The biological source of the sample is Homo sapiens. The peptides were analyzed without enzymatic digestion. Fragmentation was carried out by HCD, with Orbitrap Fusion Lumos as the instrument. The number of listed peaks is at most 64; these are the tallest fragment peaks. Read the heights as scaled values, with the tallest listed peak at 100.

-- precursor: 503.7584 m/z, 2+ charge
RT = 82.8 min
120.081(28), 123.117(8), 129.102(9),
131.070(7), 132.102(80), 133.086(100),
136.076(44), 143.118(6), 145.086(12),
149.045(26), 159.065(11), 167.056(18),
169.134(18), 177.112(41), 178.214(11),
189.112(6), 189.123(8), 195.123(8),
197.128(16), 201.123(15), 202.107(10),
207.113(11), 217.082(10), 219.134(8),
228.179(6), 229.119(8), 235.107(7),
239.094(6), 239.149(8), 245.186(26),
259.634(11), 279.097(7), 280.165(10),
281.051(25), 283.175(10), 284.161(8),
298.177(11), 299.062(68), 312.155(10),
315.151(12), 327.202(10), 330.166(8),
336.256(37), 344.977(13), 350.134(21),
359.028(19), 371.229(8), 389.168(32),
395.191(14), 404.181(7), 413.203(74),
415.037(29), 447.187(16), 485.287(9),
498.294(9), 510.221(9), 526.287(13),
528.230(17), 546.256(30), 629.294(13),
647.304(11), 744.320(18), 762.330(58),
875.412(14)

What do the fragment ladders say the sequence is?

The 2+ precursor ion, m/z 503.7584, has neutral mass 1005.502 Da.

b series from the N-terminal end, starting value H+ (1.007):
b2 235.107: +234.100 = possibly A + Y, or F + S, or H + P
b3 350.134: +115.027 = D
b4 447.187: +97.053 = P
b5 546.256: +99.069 = V
b6 647.304: +101.048 = T
b7 762.330: +115.026 = D
b8 875.412: +113.082 = L/I
MH+ minus water minus the last b ion: 113.09 = L/I

Sequence with mass gaps: [234.100 Da]DPVTDLL. Leu and Ile weigh the same, so both are written L.

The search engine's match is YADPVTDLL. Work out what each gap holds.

234.100 Da is YA, whose residues add up to 234.100.
Its calculated mass is 1005.502 Da, and the precursor gives 1005.502.

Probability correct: 99%
Ion assignments: y1 at 132.102; y2 at 245.186; b2 at 235.107; b3 at 350.134; b4 at 447.187; b5 at 546.256; b6 at 647.304; b7 at 762.330; b8 at 875.412; b6-H2O at 629.294; b7-H2O at 744.320; a2 at 207.113; PVT-H2O internal at 280.165; PVT internal at 298.177; DPV internal at 312.155; TDL internal at 330.166; DPVT internal at 413.203; PVTDL internal at 526.287; Imm-Y at 136.076